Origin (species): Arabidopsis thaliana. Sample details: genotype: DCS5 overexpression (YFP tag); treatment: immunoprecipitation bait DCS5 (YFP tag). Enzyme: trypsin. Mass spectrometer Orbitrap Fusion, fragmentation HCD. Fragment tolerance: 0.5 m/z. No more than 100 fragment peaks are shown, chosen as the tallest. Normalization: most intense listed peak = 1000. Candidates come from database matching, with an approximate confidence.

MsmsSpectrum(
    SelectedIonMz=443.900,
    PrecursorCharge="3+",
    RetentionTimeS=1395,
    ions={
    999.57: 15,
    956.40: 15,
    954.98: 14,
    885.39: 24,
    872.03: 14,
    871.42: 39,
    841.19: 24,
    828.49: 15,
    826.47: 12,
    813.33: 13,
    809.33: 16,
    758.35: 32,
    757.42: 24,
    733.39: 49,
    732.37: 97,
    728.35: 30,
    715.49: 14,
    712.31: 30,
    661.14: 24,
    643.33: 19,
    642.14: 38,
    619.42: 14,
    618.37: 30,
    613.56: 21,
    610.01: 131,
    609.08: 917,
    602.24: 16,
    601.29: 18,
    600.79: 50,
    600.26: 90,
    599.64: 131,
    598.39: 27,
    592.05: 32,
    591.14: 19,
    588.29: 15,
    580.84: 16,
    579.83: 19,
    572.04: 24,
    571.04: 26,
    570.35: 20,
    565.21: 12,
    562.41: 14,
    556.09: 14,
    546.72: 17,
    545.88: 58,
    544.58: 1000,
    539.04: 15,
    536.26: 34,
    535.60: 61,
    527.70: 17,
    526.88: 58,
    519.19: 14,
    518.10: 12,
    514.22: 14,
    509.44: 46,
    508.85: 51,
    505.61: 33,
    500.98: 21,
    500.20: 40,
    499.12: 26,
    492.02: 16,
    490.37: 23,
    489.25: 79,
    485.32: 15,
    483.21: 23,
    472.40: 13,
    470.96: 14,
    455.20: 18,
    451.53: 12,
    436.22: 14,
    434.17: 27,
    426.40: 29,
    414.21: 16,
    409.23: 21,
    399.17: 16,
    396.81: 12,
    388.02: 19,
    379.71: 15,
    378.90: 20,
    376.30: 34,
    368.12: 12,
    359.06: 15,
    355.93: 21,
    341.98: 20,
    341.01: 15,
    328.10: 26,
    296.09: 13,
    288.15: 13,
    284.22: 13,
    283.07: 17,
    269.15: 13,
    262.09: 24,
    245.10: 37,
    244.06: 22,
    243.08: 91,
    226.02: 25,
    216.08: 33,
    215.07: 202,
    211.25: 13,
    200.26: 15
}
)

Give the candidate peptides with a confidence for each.
LEAQRNELNSR (prob. 0.99)

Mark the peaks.
215.07 a_2; 243.08 b_2; 262.09 y_2; 376.30 y_3; 489.25 y_4; 490.37 y_4 iso1; 508.85 y_8²⁺; 544.58 y_9²⁺; 598.39 b_5; 599.64 y_10-H2O²⁺; 609.08 y_10²⁺; 618.37 y_5; 619.42 y_5 iso1; 712.31 b_6; 732.37 y_6; 733.39 y_6 iso1